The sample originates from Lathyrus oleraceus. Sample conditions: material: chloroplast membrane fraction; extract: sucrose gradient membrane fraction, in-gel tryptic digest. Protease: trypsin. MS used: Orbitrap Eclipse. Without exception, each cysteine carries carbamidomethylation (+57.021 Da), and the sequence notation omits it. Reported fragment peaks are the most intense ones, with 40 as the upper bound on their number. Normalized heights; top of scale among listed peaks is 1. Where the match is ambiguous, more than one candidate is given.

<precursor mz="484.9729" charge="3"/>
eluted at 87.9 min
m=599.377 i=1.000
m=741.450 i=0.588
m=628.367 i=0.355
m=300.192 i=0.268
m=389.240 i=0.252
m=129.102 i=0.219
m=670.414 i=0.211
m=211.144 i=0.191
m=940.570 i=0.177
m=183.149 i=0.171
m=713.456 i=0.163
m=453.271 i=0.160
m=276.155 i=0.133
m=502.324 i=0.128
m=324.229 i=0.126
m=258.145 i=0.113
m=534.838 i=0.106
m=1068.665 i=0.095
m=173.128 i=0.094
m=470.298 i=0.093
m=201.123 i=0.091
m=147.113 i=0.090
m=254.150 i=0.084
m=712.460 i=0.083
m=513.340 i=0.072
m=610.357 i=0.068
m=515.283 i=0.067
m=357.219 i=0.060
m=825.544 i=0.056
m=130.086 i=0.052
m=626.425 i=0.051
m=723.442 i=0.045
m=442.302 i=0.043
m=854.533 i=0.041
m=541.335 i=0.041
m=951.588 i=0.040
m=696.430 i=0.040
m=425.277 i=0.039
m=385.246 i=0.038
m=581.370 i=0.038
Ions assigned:
129.10,y1-H2O
130.09,y1-NH3
147.11,y1
173.13,a2
183.15,int. IP-CO
201.12,b2
211.14,int. IP
254.15,b3-H2O
258.15,y2-H2O
276.16,y2
300.19,y5 2+
324.23,int. IIP
385.25,b4
389.24,y3
453.27,int. PLLE
470.30,int. IKDI
502.32,y4
513.34,b5
534.84,y9 2+
581.37,y5-H2O
599.38,y5
610.36,b6-H2O
628.37,b6
670.41,y12 2+
712.46,y6
713.46,a7
723.44,b7-H2O
741.45,b7
825.54,y7
854.53,b8
940.57,y8
951.59,b9
1068.67,y9
ID: ISAIKDIIPLLEK
Match confidence: 99%
Modifications: none
Elemental formula: C68H121N15O19
Theoretical neutral mass: 1451.8963 Da
Error: +0.4 ppm
Matched intensity: 94%
Residues whose order the peaks leave open: A3-I4